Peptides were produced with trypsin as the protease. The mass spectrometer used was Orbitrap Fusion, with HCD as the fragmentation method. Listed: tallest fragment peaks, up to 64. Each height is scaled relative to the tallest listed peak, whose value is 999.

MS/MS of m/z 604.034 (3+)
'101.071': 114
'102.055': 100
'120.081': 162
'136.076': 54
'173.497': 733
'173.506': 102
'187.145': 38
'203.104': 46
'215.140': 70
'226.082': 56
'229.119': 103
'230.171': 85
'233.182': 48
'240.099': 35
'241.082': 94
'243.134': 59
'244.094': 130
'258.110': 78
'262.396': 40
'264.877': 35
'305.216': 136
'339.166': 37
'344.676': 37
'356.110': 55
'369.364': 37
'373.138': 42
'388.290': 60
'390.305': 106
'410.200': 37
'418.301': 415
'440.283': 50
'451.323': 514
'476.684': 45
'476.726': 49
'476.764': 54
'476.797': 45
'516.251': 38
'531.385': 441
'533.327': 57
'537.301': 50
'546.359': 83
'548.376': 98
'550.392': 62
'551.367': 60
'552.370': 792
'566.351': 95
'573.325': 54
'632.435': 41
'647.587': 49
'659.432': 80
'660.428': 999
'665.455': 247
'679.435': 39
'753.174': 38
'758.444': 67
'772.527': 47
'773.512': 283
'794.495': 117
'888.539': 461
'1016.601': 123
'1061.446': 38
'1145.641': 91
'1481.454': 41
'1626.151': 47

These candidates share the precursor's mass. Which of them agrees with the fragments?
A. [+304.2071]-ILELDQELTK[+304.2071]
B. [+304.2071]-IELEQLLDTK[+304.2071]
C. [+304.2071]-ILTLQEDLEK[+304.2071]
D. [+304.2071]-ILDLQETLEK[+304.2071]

[+304.2071]-ILELDQELTK[+304.2071], choice A. Ion matches (b and y): 11 for A, 4 for B, 4 for C and 5 for D.

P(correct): 99%
Annotation: 660.428 [b3+]; 552.370 [y2+]; 451.323 [y1+]; 888.539 [b5+]; 531.385 [b2+]; 418.301 [b1+]; 773.512 [b4+]; 665.455 [y3+]; 305.216 [tag ion]; 244.094 [int(DQ)]; 1016.601 [b6+]; 794.495 [y4+]; 101.071 [imm Q]; 390.305 [a1+]; 229.119 [int(LD)]; 102.055 [imm E]; 1145.641 [b7+]; 258.110 [int(QE)]; 215.140 [int(LT)]; 243.134 [int(LE)]; 373.138 [int(DQE)]; 632.435 [a3+]; 187.145 [int(LT-CO)]; 240.099 [int(QE-H2O)]